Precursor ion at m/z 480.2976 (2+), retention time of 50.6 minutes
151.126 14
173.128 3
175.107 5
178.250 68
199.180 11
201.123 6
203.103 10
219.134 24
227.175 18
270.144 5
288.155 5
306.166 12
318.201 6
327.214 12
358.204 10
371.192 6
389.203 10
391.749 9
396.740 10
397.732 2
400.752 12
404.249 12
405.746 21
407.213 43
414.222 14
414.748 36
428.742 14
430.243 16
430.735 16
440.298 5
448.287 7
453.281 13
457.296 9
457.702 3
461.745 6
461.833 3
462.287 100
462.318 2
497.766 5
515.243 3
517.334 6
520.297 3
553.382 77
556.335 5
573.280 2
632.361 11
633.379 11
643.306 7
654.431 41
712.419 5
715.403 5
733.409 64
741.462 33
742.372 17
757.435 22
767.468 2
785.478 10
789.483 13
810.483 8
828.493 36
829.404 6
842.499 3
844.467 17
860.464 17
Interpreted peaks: 219.134 = y2 +SL | 306.166 = y3 +S | 407.213 = y4 +T | 520.297 = y5 +I | 633.379 = y6 +L | 789.483 = y7 +R | 327.214 = b3 +AVR | 440.298 = b4 +L | 553.382 = b5 +I | 654.431 = b6 +T | 741.462 = b7 +S | 828.493 = b8 +S | 414.748 = b8 2+ | 201.123 = y2-H2O | 288.155 = y3-H2O | 389.203 = y4-H2O | 810.483 = b8-H2O | 405.746 = b8-H2O 2+
Matches:
* AVRLITSSL, 99%
Mods: none | Molecular formula: C42H78N12O13 | Protein's organism: Homo sapiens | Observed mass: 958.581 Da
Probable second peptide in the scan: ILTDITKGV, charge 2, m/z 480.29; its peaks: 175.107 = y2 | 227.175 = b2 | 404.249 = y4 | 517.334 = y5 | 556.335 = b5 | 632.361 = y6 | 733.409 = y7 | 785.478 = b7 | 842.499 = b8

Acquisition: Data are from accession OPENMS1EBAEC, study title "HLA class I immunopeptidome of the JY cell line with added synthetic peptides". Material from Homo sapiens was analysed. Protease: none. MS2 fragmentation method: CID.